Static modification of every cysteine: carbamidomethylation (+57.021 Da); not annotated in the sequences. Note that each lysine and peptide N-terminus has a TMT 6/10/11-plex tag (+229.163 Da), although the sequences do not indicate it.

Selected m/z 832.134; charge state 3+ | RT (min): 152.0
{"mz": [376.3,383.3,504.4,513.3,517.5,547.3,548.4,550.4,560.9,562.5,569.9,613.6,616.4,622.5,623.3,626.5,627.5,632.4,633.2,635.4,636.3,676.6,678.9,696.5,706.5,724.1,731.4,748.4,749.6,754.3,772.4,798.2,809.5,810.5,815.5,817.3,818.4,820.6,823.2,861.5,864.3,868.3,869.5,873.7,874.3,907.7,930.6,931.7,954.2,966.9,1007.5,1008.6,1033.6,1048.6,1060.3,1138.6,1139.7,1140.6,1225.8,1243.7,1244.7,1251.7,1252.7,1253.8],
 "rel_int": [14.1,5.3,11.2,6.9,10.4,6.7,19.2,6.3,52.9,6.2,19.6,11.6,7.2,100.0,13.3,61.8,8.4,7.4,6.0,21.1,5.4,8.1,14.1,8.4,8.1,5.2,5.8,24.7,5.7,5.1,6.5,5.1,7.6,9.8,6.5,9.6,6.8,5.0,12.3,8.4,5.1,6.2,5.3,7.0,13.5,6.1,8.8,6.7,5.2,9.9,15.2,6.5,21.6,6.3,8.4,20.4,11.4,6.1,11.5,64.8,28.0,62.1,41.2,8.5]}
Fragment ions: y1 = 376.3, y8++ = 517.5, y3 = 548.4, b8++ = 569.9, y10-H2O++ = 613.6, y10++ = 622.5, b9++ = 626.5, y4 = 635.4, y4 iso1 = 636.3, y11++ = 678.9, y5 = 748.4, b5 = 809.5, b13++ = 817.3, y6 = 861.5, b14++ = 874.3, b15++ = 930.6, b7-H2O = 1007.5, b7-H2O iso1 = 1008.6, y8 = 1033.6, b18++ = 1060.3, b8 = 1138.6, b8 iso1 = 1139.7, y10 = 1243.7, y10 iso1 = 1244.7, b9 = 1251.7, b9 iso1 = 1252.7
Top candidate: FDGIFESLLPIN(deam)GLLSGDK, probability 0.95
PTMs: deamidation on N12 | Molecular formula: C110[13C]8H186N22[15N]2O34 | Theoretical neutral mass: 2493.3772 Da | Share of listed intensity explained: 66% | Bond coverage: 9 of 18 | Source protein: Epidermal growth factor receptor substrate 15-like 1 (EPS15L1, Q9UBC2) | Location: 131-149 | Species: Homo sapiens | Observed mass: 2493.380 Da | Residues the ladder does not order: F1-F5, E6-L8, P10-I11, N12-G13, G17-D18

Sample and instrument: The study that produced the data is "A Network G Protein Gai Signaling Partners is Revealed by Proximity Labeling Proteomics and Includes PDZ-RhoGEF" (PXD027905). The biological material was derived from Homo sapiens. The peptides result from digestion with trypsin. Run on Orbitrap Fusion, fragmented with CID. Low-resolution MS/MS; allow 0.5 m/z on fragment masses.